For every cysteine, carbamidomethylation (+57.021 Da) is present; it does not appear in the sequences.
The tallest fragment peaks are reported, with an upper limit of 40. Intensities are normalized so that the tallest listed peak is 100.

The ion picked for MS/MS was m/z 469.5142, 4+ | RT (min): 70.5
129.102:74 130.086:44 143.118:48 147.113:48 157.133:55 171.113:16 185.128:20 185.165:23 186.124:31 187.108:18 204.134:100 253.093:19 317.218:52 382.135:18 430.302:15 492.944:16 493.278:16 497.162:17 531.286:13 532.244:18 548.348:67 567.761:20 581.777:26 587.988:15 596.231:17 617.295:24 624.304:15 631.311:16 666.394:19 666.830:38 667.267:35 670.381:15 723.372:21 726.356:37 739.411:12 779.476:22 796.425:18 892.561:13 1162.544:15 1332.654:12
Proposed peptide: LAVDHEDVRPDVVILGK
Assignment confidence: very strong, 99%
Runners-up: none
PTMs: none; Calculated monoisotopic mass: 1874.0262 Da; Precursor error: +0.8 ppm; Share of listed intensity explained: 69%; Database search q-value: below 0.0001; Organism: Dicentrarchus labrax; Observed mass: 1874.028 Da; Residues whose order the peaks leave open: E6-D7, V8-D11
Peak assignments: 129.102 y1-H2O, 130.086 y1-NH3, 143.118 int AV-CO, 147.113 y1, 157.133 a2, 171.113 int AV, 185.128 b2, 186.124 y2-H2O, 187.108 y2-NH3, 204.134 y2, 253.093 int DH, 317.218 y3, 382.135 int DHE, 430.302 y4, 492.944 y13+++, 493.278 y13+++ 13C, 497.162 int DHED, 531.286 y14+++, 548.348 y10++, 587.988 y16+++, 624.304 b11++, 670.381 y12++, 723.372 b13++, 796.425 y14++

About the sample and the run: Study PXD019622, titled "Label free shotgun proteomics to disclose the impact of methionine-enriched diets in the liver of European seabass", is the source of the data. This one is from Dicentrarchus labrax. The sample: material: liver; time: 85 days of feeding. Enzyme used for proteolysis: trypsin. Instrument = Q Exactive.